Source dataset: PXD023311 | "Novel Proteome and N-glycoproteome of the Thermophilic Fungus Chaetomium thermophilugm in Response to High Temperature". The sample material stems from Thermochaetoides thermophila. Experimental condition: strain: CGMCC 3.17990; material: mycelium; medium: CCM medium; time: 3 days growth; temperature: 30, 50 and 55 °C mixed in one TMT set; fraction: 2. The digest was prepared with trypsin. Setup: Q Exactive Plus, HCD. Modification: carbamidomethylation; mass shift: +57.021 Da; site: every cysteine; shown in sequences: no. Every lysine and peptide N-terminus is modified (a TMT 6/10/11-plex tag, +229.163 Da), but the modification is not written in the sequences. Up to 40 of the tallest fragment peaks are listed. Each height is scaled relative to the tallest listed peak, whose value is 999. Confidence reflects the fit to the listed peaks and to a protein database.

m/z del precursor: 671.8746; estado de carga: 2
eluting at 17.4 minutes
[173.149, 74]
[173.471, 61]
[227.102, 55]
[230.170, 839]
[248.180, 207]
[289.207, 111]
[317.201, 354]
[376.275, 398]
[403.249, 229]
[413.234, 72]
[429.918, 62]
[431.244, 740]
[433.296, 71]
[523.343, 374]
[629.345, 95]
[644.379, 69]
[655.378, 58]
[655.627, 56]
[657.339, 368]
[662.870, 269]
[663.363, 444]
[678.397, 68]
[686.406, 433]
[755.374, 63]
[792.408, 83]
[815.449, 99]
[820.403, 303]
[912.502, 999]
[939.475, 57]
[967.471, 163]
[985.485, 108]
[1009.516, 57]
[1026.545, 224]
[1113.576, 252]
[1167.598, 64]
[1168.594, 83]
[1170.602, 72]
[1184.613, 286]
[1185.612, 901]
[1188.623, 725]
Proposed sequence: SNPEYFK
Match probability: 99%
Alternative assignments: none found
Mods: only the fixed ones
Calculated mass: 1341.7334 Da
Mass error: +0.9 ppm
Explained intensity: 67%
Protein: Defective in cullin neddylation protein (CTHT_0072200, G0SFU8)
Location: 136-142
Fragment matches: 912.502 = y5, 230.170 = tag ion, 431.244 = b2, 663.363 = precursor-NH3 2+, 686.406 = y3, 376.275 = y1, 523.343 = y2, 657.339 = b4, 317.201 = b1, 820.403 = b5, 662.870 = precursor-H2O 2+, 403.249 = a2, 1026.545 = y6, 967.471 = b6, 289.207 = a1, 815.449 = y4, 629.345 = a4, 792.408 = a5, 413.234 = b2-H2O, 939.475 = a6, 1009.516 = y6-NH3, 227.102 = PE internal